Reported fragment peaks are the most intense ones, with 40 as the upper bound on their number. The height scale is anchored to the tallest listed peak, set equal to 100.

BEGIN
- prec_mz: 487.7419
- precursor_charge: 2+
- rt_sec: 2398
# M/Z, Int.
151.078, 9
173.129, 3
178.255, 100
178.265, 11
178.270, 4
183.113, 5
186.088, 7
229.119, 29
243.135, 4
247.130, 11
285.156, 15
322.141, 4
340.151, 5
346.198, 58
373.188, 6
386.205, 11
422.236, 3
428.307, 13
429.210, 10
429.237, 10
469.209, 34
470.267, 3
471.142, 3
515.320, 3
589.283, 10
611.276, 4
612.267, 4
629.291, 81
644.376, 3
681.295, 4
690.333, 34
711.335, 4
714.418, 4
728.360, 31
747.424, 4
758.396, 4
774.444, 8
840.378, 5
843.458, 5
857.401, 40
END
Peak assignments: 186.088 = b2, 229.119 = y2-18, 247.130 = y2, 285.156 = b3, 346.198 = y3, 386.205 = b4, 589.283 = y5, 611.276 = b6-18, 612.267 = b6-17, 629.291 = b6, 690.333 = y6, 711.335 = b7-17, 728.360 = b7, 840.378 = b8-17, 857.401 = b8
Peptide candidates: {"GQVTDQVEV": "99%"}
Modified residues: none
Molecular formula: C40H67N11O17
Precursor mass error: -2.5 ppm
Intensity explained: 56%
Bond coverage: 6 of 8
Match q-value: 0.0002
Neutral mass: 973.469 Da

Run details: Taxonomy: Homo sapiens. Sample conditions: material: brain tumor tissue; clinical group: medulloblastoma; extract: HLA class I immunoprecipitation (W6/32). Enzyme field: none; sample not digested. For these measurements the instrument was Orbitrap Fusion Lumos and fragmentation was done by CID.